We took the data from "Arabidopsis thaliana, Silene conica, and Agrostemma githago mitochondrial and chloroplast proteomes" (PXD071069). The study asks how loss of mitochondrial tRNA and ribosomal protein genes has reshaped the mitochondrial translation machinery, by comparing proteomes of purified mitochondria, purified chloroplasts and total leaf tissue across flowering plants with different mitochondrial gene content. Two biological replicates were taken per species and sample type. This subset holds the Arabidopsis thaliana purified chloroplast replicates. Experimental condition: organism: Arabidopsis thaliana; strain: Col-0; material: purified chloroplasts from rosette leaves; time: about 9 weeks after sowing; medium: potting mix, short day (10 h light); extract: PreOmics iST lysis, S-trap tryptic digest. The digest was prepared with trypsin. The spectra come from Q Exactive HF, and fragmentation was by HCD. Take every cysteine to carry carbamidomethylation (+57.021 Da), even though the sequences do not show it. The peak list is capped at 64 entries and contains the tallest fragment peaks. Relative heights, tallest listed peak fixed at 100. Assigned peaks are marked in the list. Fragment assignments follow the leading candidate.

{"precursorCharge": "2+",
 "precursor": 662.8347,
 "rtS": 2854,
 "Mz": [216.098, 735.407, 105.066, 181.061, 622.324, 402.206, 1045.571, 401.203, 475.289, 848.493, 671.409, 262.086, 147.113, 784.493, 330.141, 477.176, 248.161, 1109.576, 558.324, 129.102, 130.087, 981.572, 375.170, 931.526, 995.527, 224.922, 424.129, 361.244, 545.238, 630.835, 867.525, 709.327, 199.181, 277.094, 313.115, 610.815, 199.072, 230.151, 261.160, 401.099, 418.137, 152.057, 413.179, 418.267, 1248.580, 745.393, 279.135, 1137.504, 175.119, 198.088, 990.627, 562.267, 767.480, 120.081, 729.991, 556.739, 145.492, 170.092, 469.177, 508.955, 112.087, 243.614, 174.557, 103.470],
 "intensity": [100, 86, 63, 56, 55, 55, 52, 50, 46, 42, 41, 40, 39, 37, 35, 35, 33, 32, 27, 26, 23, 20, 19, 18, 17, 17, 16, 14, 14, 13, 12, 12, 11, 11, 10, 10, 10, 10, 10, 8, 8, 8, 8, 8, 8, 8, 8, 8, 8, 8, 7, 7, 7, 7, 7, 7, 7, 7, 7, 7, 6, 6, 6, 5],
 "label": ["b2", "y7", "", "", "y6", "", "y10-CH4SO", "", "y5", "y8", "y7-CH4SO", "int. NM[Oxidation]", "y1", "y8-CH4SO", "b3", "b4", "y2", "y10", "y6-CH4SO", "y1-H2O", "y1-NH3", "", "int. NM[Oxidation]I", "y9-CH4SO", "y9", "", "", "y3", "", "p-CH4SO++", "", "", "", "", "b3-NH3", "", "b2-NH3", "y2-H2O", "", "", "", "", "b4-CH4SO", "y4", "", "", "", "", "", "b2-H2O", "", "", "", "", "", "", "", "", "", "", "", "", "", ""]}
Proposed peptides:
1. SQNM[Oxidation]ILM[Oxidation]GGLTK [high]
Formula: C54H97N15O19S2
Backbone bonds with an ion: 10 of 11
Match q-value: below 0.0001
Stretches of unproven order: S1-Q2